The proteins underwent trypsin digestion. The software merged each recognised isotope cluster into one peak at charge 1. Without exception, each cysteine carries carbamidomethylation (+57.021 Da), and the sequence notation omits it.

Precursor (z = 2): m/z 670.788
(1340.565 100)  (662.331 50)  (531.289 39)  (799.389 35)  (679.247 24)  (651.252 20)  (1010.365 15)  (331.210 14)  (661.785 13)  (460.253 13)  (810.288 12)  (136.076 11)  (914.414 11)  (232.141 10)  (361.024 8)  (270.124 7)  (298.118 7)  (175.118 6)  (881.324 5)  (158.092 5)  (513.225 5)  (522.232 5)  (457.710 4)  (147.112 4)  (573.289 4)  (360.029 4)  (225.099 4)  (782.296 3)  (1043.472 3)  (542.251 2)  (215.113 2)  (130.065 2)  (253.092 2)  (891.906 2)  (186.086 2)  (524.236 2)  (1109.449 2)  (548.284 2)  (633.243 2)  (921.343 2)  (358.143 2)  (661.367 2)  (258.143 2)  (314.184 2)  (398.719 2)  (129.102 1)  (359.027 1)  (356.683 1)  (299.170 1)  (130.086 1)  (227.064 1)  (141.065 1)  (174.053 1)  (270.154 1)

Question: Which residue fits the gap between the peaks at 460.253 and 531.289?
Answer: gap=71.036; residue=alanine (A); residue mass=71.037

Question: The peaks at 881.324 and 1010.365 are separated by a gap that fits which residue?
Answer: The two peaks differ by 129.041; this matches glutamate (E), residue mass 129.043.

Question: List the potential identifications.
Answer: (pyro)-QWEDHMAEVGR, probability 0.99

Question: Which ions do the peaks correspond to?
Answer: 1340.565 = precursor; 662.331 = y6; 531.289 = y5; 799.389 = y7; 679.247 = b5; 651.252 = a5; 1010.365 = b8; 331.210 = y3; 661.785 = precursor-H2O^2; 460.253 = y4; 810.288 = b6; 914.414 = y8; 232.141 = y2; 270.124 = a2; 298.118 = b2; 175.118 = y1; 881.324 = b7; 158.092 = y1-NH3; 513.225 = y9-H2O^2; 522.232 = y9^2; 457.710 = y8^2; 225.099 = int. DH-CO; 782.296 = a6; 1043.472 = y9; 215.113 = y2-NH3; 253.092 = int. DH; 1109.449 = b9; 314.184 = y3-NH3

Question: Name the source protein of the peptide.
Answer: TBC1 domain family member 9 isoform X1 (LOC118267222, A0A9R0D1P5, Spodoptera frugiperda), residues 451 to 461 (shared; other genes: 2).